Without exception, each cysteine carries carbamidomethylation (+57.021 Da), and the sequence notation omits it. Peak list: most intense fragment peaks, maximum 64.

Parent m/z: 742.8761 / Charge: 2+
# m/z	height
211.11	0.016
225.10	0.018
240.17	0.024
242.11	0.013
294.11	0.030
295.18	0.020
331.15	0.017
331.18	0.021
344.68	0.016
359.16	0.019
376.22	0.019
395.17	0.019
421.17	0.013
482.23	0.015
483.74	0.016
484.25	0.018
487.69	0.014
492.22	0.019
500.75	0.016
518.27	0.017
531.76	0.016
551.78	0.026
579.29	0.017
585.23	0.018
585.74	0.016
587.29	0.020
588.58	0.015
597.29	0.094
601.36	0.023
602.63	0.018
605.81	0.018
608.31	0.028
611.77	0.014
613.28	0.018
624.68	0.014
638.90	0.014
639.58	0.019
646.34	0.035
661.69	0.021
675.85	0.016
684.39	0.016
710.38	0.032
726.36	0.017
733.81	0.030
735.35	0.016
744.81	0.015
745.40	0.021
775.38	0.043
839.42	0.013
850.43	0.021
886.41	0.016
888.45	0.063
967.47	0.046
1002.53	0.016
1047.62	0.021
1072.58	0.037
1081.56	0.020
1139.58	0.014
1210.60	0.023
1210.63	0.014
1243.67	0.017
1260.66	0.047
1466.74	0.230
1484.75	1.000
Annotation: 518.27: y4, 646.34: y5 +Q, 775.38: y6 +E, 888.45: y7 +L, 1072.58: y9 +AL, 1260.66: y11 +ST, 225.10: b2 +HS, 597.29: b6, 710.38: b7 +L, 839.42: b8 +E, 967.47: b9 +Q, 484.25: b9^2, 1243.67: y11-NH3, 395.17: b4-H2O, 579.29: b6-H2O, 1484.75: parent
Rank 1: HSSTALLEQLEEK - almost certain
Elemental formula: C63H105N17O24
Monoisotopic mass: 1483.7518 Da
Bonds covered: 6 of 12
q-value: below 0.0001
From protein: Centrosomal protein of 55 kDa (CEP55, E1B8M0)
Position in protein: 95-107
Measured neutral mass: 1483.738 Da

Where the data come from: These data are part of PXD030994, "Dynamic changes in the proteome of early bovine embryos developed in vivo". Sample source (organism): Bos taurus. The study follows proteome changes across preimplantation development of bovine embryos produced in vivo in superovulated, inseminated donor cows. Pools of embryos at successive stages (8-12 cell, morula, compact morula, blastocyst in these runs) were compared by label-free spectral counting, with pairwise comparisons between consecutive stages. The sample: strain: Holstein (donor dams); material: pooled embryos; setting: developed in vivo; time: 8-12 cell stage. Digestion: trypsin. Acquired on timsTOF Pro.